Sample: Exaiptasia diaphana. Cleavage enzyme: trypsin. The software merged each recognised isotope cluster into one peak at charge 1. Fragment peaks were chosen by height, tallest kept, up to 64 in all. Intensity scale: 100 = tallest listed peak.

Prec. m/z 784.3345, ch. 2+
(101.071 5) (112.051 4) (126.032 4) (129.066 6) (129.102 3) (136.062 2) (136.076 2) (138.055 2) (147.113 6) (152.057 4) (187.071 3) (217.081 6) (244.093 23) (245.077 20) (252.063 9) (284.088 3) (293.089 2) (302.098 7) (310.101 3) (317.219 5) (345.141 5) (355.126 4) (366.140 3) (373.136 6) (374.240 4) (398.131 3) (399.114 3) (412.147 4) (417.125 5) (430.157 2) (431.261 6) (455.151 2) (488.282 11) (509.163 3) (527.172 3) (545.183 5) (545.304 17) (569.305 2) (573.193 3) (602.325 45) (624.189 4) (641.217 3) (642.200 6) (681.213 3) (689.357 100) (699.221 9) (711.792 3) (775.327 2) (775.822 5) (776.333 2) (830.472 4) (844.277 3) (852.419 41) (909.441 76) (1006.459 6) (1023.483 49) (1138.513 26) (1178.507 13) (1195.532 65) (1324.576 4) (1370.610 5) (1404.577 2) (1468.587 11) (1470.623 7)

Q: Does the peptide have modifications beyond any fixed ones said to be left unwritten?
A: The answer is no.

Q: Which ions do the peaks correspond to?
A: 147.11 y1 +K, 317.22 y3 +GL, 374.24 y4 +G, 431.26 y5 +G, 488.28 y6 +G, 545.30 y7 +G, 602.33 y8 +G, 689.36 y9 +S, 852.42 y10 +Y, 909.44 y11 +G, 1023.48 y12 +N, 1138.51 y13 +D, 1195.53 y14 +G, 1324.58 y15 +E, 129.07 b2 +GA, 244.09 b3 +D, 373.14 b4 +E, 430.16 b5 +G, 545.18 b6 +D, 129.10 y1-H2O, 1006.46 y12-NH3, 1178.51 y14-NH3, 711.79 y16-NH3^2+, 355.13 b4-H2O, 412.15 b5-H2O, 527.17 b6-H2O, 641.22 b7-H2O, 642.20 b7-NH3, 699.22 b8-NH3, 101.07 a2, 345.14 a4, 775.33 parent-H2O^2+, 775.82 parent-NH3^2+, 187.07 int(AD), 217.08 int(DE-CO), 245.08 int(DE), 284.09 int(DEG-H2O), 302.10 int(DEG), 417.13 int(DEGD), 136.08 immonium Y, 776.33 parent-NH3^2+ isotope

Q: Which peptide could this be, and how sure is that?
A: GADEGDNGYSGGGGGGLK, firm, 99%

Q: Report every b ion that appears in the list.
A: b2, b3, b4, b5 and b6.

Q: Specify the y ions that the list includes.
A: y1, y3, y4, y5, y6, y7, y8, y9, y10, y11, y12, y13, y14 and y15.

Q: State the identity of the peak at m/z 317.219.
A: What appears at m/z 317.219 is y3, namely the last 3 residues (GLK), charge 1+.